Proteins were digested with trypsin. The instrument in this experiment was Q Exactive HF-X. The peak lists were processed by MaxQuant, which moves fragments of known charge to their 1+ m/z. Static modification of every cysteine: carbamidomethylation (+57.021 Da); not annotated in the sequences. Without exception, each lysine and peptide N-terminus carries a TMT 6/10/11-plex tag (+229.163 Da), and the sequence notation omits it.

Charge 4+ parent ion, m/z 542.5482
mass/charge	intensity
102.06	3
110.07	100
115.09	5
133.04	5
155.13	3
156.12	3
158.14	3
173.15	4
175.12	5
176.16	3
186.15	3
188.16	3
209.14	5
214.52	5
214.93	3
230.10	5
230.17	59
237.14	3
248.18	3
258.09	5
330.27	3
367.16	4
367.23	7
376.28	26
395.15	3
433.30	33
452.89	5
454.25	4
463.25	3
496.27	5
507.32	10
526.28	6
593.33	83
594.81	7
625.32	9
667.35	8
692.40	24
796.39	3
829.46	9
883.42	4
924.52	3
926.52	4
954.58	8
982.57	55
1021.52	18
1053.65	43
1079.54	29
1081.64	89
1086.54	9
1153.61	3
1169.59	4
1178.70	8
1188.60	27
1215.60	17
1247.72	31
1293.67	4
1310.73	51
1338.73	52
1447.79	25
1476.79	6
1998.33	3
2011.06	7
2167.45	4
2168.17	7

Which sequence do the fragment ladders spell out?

The precursor at m/z 542.5482, charge 4+, has a neutral mass of 2166.164 Da.

y series | from C-terminus | start H2O + H+ (19.018):
y1 376.28: +357.26 = K(+229.16)
y2 433.30: +57.02 = G
y3 593.33: +160.03 = C(+57.02)
y4 692.40: +99.07 = V
y5 829.46: +137.06 = H
y7 1086.54: +257.08 = tentatively C(+57.02) + P, order unknown
Subtracting the last y ion from MH+: 1080.63 = a gap, not read here

The b-ion series, read from the N-terminus, with a start of 1.007 (one proton):
b1 367.23: +366.22 = H with the terminal +229.16
b2 496.27: +129.04 = E
b3 625.32: +129.05 = E
b4 982.57: +357.25 = K(+229.16)
b5 1081.64: +99.07 = V
b6 1178.70: +97.06 = P
b7 1338.73: +160.03 = C(+57.02)

It matches HEEKVPCHVCGK, which is 2166.165 Da by calculation.

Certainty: secure, 99%
Fragment assignments: E immonium = 102.06, H immonium = 110.07, C(cam) immonium = 133.04, HV-CO internal = 209.14, PC-CO internal = 230.10, whole tag = 230.17, HV internal = 237.14, PC internal = 258.09, b1 = 367.23, y1 = 376.28, PCH internal = 395.15, y2 = 433.30, b2 = 496.27, y3 = 593.33, b3 = 625.32, y4 = 692.40, y5 = 829.46, a4 = 954.58, b4 = 982.57, a5 = 1053.65, b5 = 1081.64, y7 = 1086.54, b6 = 1178.70, a7 = 1310.73, b7 = 1338.73